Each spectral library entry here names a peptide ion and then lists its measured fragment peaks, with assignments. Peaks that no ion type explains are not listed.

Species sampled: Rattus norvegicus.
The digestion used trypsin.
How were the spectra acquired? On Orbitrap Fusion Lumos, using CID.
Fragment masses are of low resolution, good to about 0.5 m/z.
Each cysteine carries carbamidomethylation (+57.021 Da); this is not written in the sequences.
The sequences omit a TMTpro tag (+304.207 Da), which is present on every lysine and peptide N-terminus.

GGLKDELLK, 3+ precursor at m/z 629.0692
451.3	57	y1
452.3	10	y1 M+1
540.5	100	b5^2
564.4	30	y2
605.0	40	b6^2
661.4	28	b7^2
677.6	21	y3 or y6^2
718.1	43	b8^2
762.7	11	y8^2
806.6	37	y4
807.6	12	y4 M+1
Estimated confidence: 98%

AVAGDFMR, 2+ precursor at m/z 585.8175
376.3	12	b1
453.2	88	y3
454.1	10	y3 M+1
475.4	10	b2
546.5	10	b3
568.2	12	y4
577.0	31	parent-H2O^2
718.5	100	b5
719.5	10	b5 M+1
795.4	12	y7
865.5	13	b6
996.6	12	b7
Estimated confidence: 99%

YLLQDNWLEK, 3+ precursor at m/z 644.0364
347.4	4	y3^2
451.3	56	y1
452.3	8	y1 M+1
526.4	6	b6^2
562.4	7	y2-H2O
580.4	100	y2
675.8	51	b8^2 or y8^2
693.5	48	y3
740.6	35	b9^2
822.5	8	b4
879.5	4	y4
937.6	4	b5
1051.6	15	b6
1052.6	6	b6 M+1
1237.7	5	b7
Estimated confidence: 99%

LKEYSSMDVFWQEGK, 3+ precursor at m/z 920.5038
451.4	16	y1
508.4	53	y2
637.4	31	y3
724.8	13	b7^2
748.5	25	y4-NH3
765.5	27	y4
782.2	100	b8^2
831.8	96	b9^2
905.3	93	b10^2
951.6	33	y5
952.6	21	y5 M+1
1062.0	13	b12^2
1098.7	26	y6
1099.6	23	y6 M+1
1126.9	44	b13^2
1197.7	12	y7
Estimated confidence: 99%